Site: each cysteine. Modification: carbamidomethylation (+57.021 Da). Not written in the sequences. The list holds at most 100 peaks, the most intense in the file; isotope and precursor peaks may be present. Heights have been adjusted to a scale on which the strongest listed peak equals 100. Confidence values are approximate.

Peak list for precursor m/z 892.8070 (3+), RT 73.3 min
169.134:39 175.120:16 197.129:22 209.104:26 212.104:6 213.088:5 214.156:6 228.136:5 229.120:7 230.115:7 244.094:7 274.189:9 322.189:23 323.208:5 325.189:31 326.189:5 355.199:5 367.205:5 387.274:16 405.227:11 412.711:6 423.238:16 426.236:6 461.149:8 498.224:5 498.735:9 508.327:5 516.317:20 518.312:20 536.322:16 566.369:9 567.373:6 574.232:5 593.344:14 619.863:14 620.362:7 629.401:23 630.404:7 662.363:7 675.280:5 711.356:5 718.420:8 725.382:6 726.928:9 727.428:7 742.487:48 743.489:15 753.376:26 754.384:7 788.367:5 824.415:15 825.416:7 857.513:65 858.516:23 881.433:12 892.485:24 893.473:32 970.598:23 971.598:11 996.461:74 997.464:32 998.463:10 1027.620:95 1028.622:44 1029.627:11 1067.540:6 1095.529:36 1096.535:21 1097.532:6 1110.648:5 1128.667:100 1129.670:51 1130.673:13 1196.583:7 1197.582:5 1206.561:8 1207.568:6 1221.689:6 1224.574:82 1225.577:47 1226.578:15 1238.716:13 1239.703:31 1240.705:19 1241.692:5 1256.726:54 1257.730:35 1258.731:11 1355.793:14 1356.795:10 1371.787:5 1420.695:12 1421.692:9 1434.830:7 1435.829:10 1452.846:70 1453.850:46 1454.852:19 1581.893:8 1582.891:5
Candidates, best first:
#1 AHITLGCAGDVEPVQTGIDLLEIVR - almost certain
Modifications: only the fixed ones
Elemental formula: C116H194N32O38S
Bonds covered: 23 of 24
Protein: 2',3'-cyclic-nucleotide 3'-phosphodiesterase (LOC113939250, A0A6J2FLJ9)
Residues: 328-352
Species: Zalophus californianus
Measured neutral mass: 2675.399 Da
Annotation:
ion	m/z
y1	175.120
y2	274.189
y3	387.274
y4	516.317
y5	629.401
y6	742.487
y7	857.513
y8	970.598
y9	1027.620
y10	1128.667
y11	1256.726
y12	1355.793
y13	1452.846
y13²⁺	726.928
y14	1581.893
b2	209.104
b3	322.189
b4	423.238
b5	536.322
b6	593.344
b7	753.376
b8	824.415
b8²⁺	412.711
b9	881.433
b10	996.461
b10²⁺	498.735
b11	1095.529
b12	1224.574
b14	1420.695
y10-H2O	1110.648
y11-H2O	1238.716
y11-NH3	1239.703
y11-H2O²⁺	619.863
y13-H2O	1434.830
y13-NH3	1435.829
y13-NH3²⁺	718.420
b4-H2O	405.227
b5-H2O	518.312
b12-H2O	1206.561
a5	508.327
a7	725.382
a11	1067.540
a12	1196.583
int PV-CO	169.134
int PV	197.129
int QT-H2O	212.104
int VQ	228.136
int VE	229.120
int QT	230.115
int AGD	244.094
int PVQ	325.189
int PVQT	426.236
int PVQ+i	326.189
y11-H2O²⁺+i	620.362
y5+i	630.404
y13²⁺+i	727.428
y6+i	743.489
b7+i	754.384
b8+i	825.416
y7+i	858.516
y8+i	971.598
b10+i	997.464
b10+2i	998.463
y9+i	1028.622
y9+2i	1029.627
b11+i	1096.535
b11+2i	1097.532
y10+i	1129.670
y10+2i	1130.673
a12+i	1197.582
b12-H2O+i	1207.568
b12+i	1225.577
b12+2i	1226.578
y11-NH3+i	1240.705
y11+i	1257.730
y11+2i	1258.731
y12+i	1356.795
b14+i	1421.692
y13+i	1453.850
y13+2i	1454.852
y14+i	1582.891

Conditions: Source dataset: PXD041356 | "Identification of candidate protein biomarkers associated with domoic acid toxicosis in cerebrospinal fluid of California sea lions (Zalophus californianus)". The sample is from Zalophus californianus. Sample details: material: cerebrospinal fluid; setting: stranded animals in rehabilitation, collected post-mortem. The enzyme used for digestion was trypsin. Analysis was carried out on Orbitrap Fusion Lumos.